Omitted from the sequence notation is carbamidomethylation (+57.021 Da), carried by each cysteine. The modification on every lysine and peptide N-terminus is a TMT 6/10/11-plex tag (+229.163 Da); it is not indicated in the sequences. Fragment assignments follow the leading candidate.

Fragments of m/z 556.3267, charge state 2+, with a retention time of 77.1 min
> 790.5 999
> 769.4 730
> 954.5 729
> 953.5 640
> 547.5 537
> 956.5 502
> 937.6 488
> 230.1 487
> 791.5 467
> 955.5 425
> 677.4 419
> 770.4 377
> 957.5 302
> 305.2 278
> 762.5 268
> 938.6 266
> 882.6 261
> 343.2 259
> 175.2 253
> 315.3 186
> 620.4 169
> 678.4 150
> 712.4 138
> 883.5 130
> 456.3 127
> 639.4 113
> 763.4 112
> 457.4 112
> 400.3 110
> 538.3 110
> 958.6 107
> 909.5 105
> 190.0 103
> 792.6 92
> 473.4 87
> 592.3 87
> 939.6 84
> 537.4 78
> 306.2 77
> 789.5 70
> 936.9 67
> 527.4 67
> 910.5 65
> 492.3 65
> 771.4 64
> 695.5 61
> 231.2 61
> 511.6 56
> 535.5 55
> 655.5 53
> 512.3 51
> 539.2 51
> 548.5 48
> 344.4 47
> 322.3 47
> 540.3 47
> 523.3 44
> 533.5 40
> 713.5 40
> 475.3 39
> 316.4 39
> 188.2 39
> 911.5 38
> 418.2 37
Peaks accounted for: y1 175.2, y2 322.3, y4 492.3, y5 655.5, y6 712.4, y7 769.4, b1 343.2, b2 400.3, b4 620.4, b5 677.4, b6 790.5, b7 937.6, y2-NH3 305.2, y3-NH3 418.2, y4-NH3 475.3, a1 315.3, a4 592.3, a6 762.5, precursor-H2O 2+ 547.5, b5 isotope 678.4, y6 isotope 713.5, y7 isotope 770.4, b6 isotope 791.5, b7 isotope 938.6
Possible identities:
* LGGYGLFR, probability 99%
Calculated monoisotopic mass: 1110.6389 Da | Matched intensity: 53% | Bonds covered: 7 of 7

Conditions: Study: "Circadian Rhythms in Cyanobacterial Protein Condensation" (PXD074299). The sample was prepared from Synechococcus elongatus PCC 7942 = FACHB-805. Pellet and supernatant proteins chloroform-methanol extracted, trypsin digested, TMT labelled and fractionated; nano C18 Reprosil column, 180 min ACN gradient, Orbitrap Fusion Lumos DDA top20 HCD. Conditions of this sample: strain: PCC 7942; time: dusk; extract: soluble supernatant fraction. Protease for the digest: trypsin. The instrument was Orbitrap Fusion Lumos, and the fragmentation method was CID. Fragments were measured at unit resolution, so match them within 0.5 m/z.